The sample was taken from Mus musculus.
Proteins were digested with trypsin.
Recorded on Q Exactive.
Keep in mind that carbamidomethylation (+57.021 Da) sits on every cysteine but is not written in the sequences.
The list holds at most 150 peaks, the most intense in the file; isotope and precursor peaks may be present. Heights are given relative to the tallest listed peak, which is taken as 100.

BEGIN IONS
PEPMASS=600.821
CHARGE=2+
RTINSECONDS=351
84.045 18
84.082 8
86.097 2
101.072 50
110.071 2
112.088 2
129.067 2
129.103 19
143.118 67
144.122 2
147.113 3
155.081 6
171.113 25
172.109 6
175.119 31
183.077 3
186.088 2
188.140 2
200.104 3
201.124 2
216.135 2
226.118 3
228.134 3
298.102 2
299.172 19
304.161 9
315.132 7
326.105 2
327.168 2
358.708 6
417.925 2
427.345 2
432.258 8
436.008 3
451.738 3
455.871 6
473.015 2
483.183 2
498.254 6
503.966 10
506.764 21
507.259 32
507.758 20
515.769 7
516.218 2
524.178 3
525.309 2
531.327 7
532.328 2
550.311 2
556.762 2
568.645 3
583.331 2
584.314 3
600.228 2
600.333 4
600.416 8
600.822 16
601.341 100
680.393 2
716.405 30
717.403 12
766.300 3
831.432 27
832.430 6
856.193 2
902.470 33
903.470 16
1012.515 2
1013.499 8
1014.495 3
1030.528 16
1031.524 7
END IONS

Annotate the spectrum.
mz,ion
84.045,imm(E-18)
84.082,imm(K-17)
101.072,imm(Q)
112.088,imm(R-17)
143.118,a_2
144.122,a_2+i
171.113,b_2
172.109,int. QA-28
175.119,y_1
186.088,int. GQ
200.104,int. QA
228.134,int. VQ
299.172,b_3
304.161,y_2
315.132,int. QAD
358.708,y_6^2
432.258,y_3
451.738,y_8^2
506.764,y_9-18^2
507.259,y_9-17^2
507.758,y_9-17^2+i
515.769,y_9^2
531.327,y_4
532.328,y_4+i
600.822,prec^2
716.405,y_6
717.403,y_6+i
831.432,y_7
832.430,y_7+i
902.470,y_8
903.470,y_8+i
1012.515,y_9-18
1013.499,y_9-17
1014.495,y_9-17+i
1030.528,y_9
1031.524,y_9+i

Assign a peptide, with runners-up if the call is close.
AVQADGQVKER (near certain, 99%)